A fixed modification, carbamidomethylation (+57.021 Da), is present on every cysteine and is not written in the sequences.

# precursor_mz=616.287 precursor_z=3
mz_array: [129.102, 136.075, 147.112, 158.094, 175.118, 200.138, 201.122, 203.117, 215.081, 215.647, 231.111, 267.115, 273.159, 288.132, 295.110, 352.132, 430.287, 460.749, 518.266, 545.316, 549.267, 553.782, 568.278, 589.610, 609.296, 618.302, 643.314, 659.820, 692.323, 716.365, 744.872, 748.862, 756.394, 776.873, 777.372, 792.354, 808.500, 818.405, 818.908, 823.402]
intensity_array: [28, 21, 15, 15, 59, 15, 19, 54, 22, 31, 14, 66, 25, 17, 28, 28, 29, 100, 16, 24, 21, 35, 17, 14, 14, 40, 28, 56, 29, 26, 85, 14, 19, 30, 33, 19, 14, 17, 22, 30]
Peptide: M[Oxidation]FGLM[Oxidation]EADFLDDVRR
Conf.: 99%
Alternatives: -
Formula: C79H123N21O26S2
Backbone bonds with an ion: 9 of 14
From protein: Signal peptidase complex catalytic subunit SEC11 (MEDL_33669, A0A8S3SJ12)
Location: 1-15
Precursor neutral mass: 1845.839 Da
Order not shown by the fragments: M1-F2, L4-M5, F9-D11, V13-R14
Annotated peaks: {"460.75": "y7 2+", "744.87": "y13-CH4SO 2+", "267.12": "a2", "175.12": "y1", "618.30": "y10 2+", "553.78": "y9 2+", "777.37": "y13 2+ 13C", "215.65": "y3 2+", "776.87": "y13 2+", "430.29": "y3", "295.11": "b2", "643.31": "y5-NH3", "352.13": "b3", "273.16": "y4 2+", "545.32": "y4", "756.39": "y6-NH3", "288.13": "b3-CH4SO", "518.27": "y8 2+", "158.09": "y1-NH3", "231.11": "b2-CH4SO", "609.30": "y10-H2O 2+"}

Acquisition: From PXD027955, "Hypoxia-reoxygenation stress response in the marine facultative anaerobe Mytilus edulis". Sample: Mytilus edulis. Recorded for this sample: material: digestive gland mitochondria; extract: phosphoprotein enrichment; treatment: hypoxia-reoxygenation (10 min anoxia, 15 min reoxygenation). Peptides were generated by digestion with trypsin. MS instrument: Q Exactive.